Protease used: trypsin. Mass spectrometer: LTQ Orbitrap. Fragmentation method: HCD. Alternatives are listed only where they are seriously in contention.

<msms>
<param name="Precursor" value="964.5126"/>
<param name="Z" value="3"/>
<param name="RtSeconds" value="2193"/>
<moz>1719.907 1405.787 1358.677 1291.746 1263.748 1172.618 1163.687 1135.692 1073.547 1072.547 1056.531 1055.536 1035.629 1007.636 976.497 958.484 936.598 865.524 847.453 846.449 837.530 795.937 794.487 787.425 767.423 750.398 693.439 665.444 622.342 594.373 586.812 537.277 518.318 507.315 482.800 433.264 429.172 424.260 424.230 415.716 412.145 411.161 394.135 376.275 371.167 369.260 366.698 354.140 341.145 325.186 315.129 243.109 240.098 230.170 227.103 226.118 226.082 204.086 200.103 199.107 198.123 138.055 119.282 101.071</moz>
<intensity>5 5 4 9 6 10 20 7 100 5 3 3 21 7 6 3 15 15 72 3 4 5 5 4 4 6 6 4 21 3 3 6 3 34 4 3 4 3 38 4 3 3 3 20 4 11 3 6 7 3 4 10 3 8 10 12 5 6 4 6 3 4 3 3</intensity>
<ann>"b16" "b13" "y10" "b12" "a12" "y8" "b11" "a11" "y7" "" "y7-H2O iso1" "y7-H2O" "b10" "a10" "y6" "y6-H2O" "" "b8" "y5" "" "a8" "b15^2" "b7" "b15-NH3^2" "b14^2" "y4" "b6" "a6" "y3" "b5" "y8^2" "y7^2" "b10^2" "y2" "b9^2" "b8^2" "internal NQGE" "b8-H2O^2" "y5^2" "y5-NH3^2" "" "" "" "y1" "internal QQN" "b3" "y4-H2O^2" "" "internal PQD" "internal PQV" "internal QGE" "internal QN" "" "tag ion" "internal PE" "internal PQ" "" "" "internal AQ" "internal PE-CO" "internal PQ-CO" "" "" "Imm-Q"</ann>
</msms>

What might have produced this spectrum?
VLRPQVTAVAQQNQGEVPEPQDMK(tmt) (0.99)

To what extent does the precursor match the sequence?
The theoretical m/z is 964.5131, which gives an error of -0.5 ppm.

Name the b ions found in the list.
b3, b5, b6, b7, b8, b9, b10, b11, b12, b13, b14, b15 and b16.

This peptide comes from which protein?
Cytoplasmic dynein 1 heavy chain 1 (DYNC1H1, Q14204), residues 483 to 506.